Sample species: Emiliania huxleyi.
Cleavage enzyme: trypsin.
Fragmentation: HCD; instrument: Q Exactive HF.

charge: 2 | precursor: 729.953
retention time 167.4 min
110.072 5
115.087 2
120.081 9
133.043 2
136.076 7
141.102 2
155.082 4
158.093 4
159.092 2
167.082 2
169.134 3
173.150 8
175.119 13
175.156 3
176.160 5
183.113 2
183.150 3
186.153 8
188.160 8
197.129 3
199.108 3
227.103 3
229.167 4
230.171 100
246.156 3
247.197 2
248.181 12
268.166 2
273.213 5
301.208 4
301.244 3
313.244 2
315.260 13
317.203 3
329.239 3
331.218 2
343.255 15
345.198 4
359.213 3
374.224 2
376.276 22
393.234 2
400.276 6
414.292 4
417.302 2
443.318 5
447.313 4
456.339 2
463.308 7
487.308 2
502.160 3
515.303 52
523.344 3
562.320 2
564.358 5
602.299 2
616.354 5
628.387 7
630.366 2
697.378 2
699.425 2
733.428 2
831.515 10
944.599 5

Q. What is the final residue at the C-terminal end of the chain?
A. Lysine, i.e. K.

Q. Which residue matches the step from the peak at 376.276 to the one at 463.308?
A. Between the peaks lies a gap of 87.032, matching serine (S), for which the residue mass is 87.032.

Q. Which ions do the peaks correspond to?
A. y1 +K[+229.1629] = 376.276, y2 +S = 463.308, y3 +T = 564.358, y6 +PGL = 831.515, y7 +L = 944.599, b1 +[+229.1629]-L = 343.255, b2 +G = 400.276, b3 +D = 515.303, b4 +L = 628.387, a1 = 315.260, a3 = 487.308, internal LPG = 268.166, intact tag = 230.171

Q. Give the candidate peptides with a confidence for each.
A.
1. [+229.1629]-LGDLPGLTSK[+229.1629] (0.99)

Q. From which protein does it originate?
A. Small ribosomal subunit protein uS4c (rps4, Q4G3A4), residues 15 to 24.

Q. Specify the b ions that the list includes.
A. b1, b2, b3 and b4.

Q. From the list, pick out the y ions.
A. y1, y2, y3, y6 and y7.

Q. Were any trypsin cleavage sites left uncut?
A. No site was missed.